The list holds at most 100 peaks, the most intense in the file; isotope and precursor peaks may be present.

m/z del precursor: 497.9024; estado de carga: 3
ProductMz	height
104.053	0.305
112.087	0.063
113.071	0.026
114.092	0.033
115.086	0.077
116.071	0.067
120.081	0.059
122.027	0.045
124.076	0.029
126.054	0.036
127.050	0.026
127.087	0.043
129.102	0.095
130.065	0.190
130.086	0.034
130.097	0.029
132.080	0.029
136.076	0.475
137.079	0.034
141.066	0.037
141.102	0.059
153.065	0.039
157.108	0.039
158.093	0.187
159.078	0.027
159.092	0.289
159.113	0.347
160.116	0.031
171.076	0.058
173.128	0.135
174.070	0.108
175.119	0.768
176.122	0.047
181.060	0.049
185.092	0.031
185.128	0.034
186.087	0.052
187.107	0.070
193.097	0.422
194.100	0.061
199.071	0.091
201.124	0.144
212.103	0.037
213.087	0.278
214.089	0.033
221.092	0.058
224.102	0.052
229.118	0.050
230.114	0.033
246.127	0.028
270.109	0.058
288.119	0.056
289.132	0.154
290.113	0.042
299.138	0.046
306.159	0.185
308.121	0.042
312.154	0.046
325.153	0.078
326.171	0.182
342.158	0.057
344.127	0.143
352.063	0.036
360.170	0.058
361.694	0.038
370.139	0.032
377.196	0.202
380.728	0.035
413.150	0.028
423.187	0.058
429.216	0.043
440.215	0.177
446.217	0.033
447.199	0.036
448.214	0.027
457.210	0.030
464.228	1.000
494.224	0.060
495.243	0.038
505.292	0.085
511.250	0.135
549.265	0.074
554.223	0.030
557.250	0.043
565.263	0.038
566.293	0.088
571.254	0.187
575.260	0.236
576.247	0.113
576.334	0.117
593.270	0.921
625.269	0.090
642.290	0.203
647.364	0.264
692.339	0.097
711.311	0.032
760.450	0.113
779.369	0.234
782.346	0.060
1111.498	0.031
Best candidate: MPDLNAASVESAMR (confident)
Modified residues: none
Elemental formula: C60H102N18O22S2
Monoisotopic mass: 1490.6857 Da
Precursor mass error: -0.3 ppm
Matched intensity: 63%
From protein: Large ribosomal subunit protein uL11 (rplK, A0A0B6AT14)
Species: Priestia megaterium
Order taken from the database: M1-D3
Marked peaks: 104.05 (immonium M), 112.09 (immonium R-NH3), 141.07 (int. AS-H2O), 157.11 (y(1)-H2O), 158.09 (y(1)-NH3), 159.08 (int. AS), 159.11 (int. SV-CO), 160.12 (int. SV-CO M+1), 175.12 (y(1)), 176.12 (y(1) M+1), 185.09 (int. PD-CO), 186.09 (int. NA), 187.11 (int. SV), 201.12 (int. DL-CO), 212.10 (int. AAS-H2O), 213.09 (int. PD), 214.09 (int. PD M+1), 224.10 (y(4)-NH3 2+), 229.12 (int. DL), 230.11 (int. AAS), 270.11 (int. ESA-H2O), 288.12 (int. ESA), 289.13 (y(2)-NH3), 306.16 (y(2)), 326.17 (int. PDL), 344.13 (b(3)), 360.17 (y(3)-NH3), 377.20 (y(3)), 429.22 (a(4)), 440.22 (int. PDLN), 446.22 (y(4)-H2O), 447.20 (y(4)-NH3), 457.21 (b(4)), 464.23 (y(4)), 511.25 (int. PDLNA), 554.22 (b(5)-NH3), 571.25 (b(5)), 575.26 (y(5)-H2O), 576.25 (y(5)-NH3), 593.27 (y(5)), 625.27 (b(6)-NH3), 642.29 (b(6)), 692.34 (y(6)), 779.37 (y(7)), 782.35 (b(8)-H2O)

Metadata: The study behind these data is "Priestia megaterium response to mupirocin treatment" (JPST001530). This sample is of Priestia megaterium NBRC 15308 = ATCC 14581 origin. Experimental condition: strain: NBRC 15308 (ATCC 14581). Digestion: trypsin. Mass spectrometer used: Q Exactive.